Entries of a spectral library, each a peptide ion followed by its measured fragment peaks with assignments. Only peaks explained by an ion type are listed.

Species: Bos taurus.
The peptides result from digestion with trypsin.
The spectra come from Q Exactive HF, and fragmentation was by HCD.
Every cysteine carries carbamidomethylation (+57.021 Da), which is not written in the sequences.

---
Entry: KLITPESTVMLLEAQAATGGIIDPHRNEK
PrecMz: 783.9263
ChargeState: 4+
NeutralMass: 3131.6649
mz: [1336.691,1235.650,1213.687,1100.600,1082.572,1008.527,969.561,964.508,960.503,903.960,895.444,870.495,839.438,803.918,795.407,780.411,739.886,704.371,668.849,607.345,476.278,456.317,243.134,215.139,200.103]
intensity: [17.96,14.54,34.01,49.54,16.42,15.91,39.14,24.10,24.24,37.94,28.00,16.81,38.82,19.18,18.44,100.00,30.57,27.71,17.38,11.34,11.81,13.43,16.66,11.66,13.53]
ion: ["y12","y11","b11","b10","y20 2+","y8","b9","y27 3+","y18 2+","y17 2+","y7","b8","y16 2+","y15 2+","y15-NH3 2+","y6","y14 2+","y13 2+","y12 2+","b11 2+","b9-H2O 2+","b4","int LE","int IT","int AQ"]
Confidence: 0.99

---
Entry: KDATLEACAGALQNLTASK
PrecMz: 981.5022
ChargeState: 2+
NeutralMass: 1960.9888
mz: [1433.695,1305.663,1304.662,1233.628,1201.567,1088.510,1074.592,1073.593,1003.562,1002.563,973.496,972.991,960.441,945.520,761.404,729.383,658.341,633.353,529.295,519.309,511.280,406.229,398.204,315.163,305.184,244.131,234.145,147.111,129.102]
intensity: [41.15,100.00,64.60,48.23,31.11,40.28,45.65,42.25,59.84,58.33,67.38,44.17,35.55,27.48,30.56,37.43,50.17,42.98,48.32,29.24,27.58,80.73,35.29,28.37,50.67,46.43,56.18,31.51,42.95]
ion: ["y14","y13 13C","y13","y12","b12","b11","y11 13C","y11","y10 13C","y10","p-NH3 2+ 13C","p-NH3 2+","b9","y9","y7","b7","b6","y6","b5","y5","b5-H2O","y4","b4-H2O","b3","y3","b2","y2","y1","y1-H2O"]
Confidence: 0.99